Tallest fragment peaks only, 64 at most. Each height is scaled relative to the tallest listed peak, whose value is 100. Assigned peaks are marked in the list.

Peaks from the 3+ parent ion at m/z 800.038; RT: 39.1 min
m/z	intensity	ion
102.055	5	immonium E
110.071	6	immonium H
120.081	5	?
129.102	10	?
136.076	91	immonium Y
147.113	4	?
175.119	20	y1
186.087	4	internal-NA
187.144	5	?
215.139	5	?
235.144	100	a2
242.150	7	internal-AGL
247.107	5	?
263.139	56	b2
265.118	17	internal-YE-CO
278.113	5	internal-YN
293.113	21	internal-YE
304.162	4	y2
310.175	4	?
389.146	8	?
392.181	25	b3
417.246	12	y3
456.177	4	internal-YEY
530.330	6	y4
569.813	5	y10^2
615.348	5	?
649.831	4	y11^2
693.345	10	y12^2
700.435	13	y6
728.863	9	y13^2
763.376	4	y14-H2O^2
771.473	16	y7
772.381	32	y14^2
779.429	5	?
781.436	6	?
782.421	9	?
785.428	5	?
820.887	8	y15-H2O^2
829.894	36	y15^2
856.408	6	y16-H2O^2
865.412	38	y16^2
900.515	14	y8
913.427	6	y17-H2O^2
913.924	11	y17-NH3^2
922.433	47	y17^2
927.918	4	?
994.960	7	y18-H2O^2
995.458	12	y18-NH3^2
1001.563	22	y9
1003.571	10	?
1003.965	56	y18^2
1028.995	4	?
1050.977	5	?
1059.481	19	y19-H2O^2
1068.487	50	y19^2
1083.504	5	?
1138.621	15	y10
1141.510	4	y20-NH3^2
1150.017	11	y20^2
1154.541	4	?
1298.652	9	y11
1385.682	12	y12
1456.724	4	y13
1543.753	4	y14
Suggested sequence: VYEYNADSASC(cam)HTEAGLILER
Conf.: secure
Molecular formula: C102H156N28O37S
Matched intensity: 89%
Bond coverage: 19 of 20
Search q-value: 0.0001

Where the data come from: The enzyme used for digestion was trypsin. MS instrument: Orbitrap Exploris 480 | fragmentation: HCD.